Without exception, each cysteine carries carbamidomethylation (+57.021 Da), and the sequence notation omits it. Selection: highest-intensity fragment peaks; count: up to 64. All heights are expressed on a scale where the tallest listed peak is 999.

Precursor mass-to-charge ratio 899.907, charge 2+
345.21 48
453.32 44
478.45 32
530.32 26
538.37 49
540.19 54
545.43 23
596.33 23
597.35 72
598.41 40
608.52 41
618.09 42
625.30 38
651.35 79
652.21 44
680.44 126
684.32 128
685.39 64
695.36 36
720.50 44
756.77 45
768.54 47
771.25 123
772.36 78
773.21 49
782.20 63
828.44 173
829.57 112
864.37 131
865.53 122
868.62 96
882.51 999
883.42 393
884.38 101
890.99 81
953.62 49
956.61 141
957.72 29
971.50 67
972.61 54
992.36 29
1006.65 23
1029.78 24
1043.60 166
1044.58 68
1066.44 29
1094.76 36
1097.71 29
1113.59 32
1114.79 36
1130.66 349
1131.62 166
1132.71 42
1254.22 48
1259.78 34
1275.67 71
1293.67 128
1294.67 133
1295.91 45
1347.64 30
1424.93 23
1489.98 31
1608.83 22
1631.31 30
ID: LSSSMYSSQGSSGSSQSK(+4), very high
PTMs: a SILAC label on K18
Backbone bonds with an ion: 8 of 17
Source protein: Mediator of RNA polymerase II transcription subunit 1 (MED1, Q15648)
Measured neutral mass: 1797.799 Da
Explained peaks: 453.32 -> y4, 478.45 -> a5, 597.35 -> y6, 651.35 -> b6-H2O, 652.21 -> b6-H2O isotope, 684.32 -> y7, 685.39 -> y7 isotope, 828.44 -> y9, 829.57 -> y9 isotope, 890.99 -> parent-H2O(2+), 953.62 -> b9-H2O, 956.61 -> y10, 957.72 -> y10 isotope, 971.50 -> b9, 1043.60 -> y11, 1044.58 -> y11 isotope, 1113.59 -> y12-NH3, 1130.66 -> y12, 1131.62 -> y12 isotope, 1275.67 -> y13-H2O, 1293.67 -> y13

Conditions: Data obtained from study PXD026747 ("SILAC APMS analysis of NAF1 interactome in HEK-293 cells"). The sample was prepared from Homo sapiens. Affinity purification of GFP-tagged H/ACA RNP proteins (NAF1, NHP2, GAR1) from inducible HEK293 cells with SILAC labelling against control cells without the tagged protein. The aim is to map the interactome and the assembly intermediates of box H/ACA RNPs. Sample details: strain: Flp-In T-REx 293; material: cells; time: 3 h induction. Protease: trypsin. The measurements were made on LTQ Orbitrap Elite. The fragment scans are low resolution (about ±0.5 m/z).